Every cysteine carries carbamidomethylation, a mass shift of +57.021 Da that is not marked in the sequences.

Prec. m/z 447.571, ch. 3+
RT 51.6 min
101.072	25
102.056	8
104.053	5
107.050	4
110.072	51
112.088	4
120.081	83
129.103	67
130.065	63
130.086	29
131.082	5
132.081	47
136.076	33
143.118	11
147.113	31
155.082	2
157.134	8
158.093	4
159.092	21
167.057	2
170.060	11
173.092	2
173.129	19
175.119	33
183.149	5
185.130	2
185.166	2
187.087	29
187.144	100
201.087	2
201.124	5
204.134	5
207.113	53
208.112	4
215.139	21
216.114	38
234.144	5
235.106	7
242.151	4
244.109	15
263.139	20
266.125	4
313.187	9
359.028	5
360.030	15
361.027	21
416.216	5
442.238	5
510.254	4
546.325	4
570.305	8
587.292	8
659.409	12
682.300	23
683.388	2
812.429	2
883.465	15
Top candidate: GWTLAELHQTGK (98%)
Mods: none | Molecular formula: C60H93N17O18 | Theoretical neutral mass: 1339.6884 Da | Intensity explained: 32% | Species: Arabidopsis thaliana | Order not shown by the fragments: G1-W2, T3-L4, H8-T10
Peak assignments:
- y(1), 147.113
- y(2), 204.134
- y(5), 570.305
- y(6), 683.388
- y(7), 812.429
- y(8), 883.465
- y(8) 2+, 442.238
- b(2), 244.109
- y(1)-H2O, 129.103
- y(1)-NH3, 130.086
- y(4)-NH3, 416.216
- b(9)-NH3 2+, 510.254
- a(2), 216.114
- imm. Q, 101.072
- imm. E, 102.056
- imm. H, 110.072
- imm. W, 159.092

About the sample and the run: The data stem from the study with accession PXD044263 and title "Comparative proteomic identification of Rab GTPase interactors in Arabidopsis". The biological material was derived from Arabidopsis thaliana. The sample: strain: Col-0; material: roots; treatment: naphthyl acetic acid; dose: 5 µM; time: 3 days after treatment (17 days growth); medium: 0.3x Murashige and Skoog, 1% sucrose, liquid; extract: anti-GFP co-immunoprecipitation of crosslinked microsomes. The proteins were cleaved with trypsin. The experiment used Q Exactive as its mass spectrometer.